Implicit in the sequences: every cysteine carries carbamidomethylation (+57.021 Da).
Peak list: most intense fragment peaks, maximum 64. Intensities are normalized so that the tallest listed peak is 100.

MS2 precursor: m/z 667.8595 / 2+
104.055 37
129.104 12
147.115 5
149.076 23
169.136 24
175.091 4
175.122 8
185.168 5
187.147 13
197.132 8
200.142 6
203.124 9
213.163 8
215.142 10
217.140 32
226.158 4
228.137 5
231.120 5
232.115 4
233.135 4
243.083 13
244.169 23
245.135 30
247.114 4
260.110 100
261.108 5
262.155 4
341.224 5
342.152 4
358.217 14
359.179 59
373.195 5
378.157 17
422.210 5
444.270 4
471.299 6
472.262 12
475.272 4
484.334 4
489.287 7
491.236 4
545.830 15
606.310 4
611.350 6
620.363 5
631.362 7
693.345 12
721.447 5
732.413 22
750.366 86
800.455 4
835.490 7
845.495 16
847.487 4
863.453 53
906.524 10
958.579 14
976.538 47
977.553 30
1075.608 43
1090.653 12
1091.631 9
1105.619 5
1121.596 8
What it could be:
1) MQVLLGSMNVSR (0.99)
PTMs: none
Elemental formula: C55H99N17O17S2
Calculated monoisotopic mass: 1333.6846 Da
Bond coverage: 9 of 11
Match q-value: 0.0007
Precursor neutral mass: 1333.704 Da
Fragment matches:
ion	m/z
imm. M	104.06
y1	175.12
internal-VL-CO	185.17
internal-QV-CO	200.14
internal-VL	213.16
internal-QV	228.14
a2	232.12
b2-NH3	243.08
b2	260.11
y2	262.16
internal-QVL	341.22
b3-NH3	342.15
b3	359.18
a4	444.27
b4	472.26
y4	475.27
y5	606.31
y6	693.35
y7	750.37
y8	863.45
y9	976.54
y10	1075.61

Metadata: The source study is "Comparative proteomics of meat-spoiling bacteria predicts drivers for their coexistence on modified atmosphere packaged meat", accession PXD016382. Sample details: material: bacterial cells; medium: meat simulation medium; time: exponential growth phase. Protein digestion was performed with trypsin. Acquisition details: instrument Q Exactive HF-X, fragmentation HCD.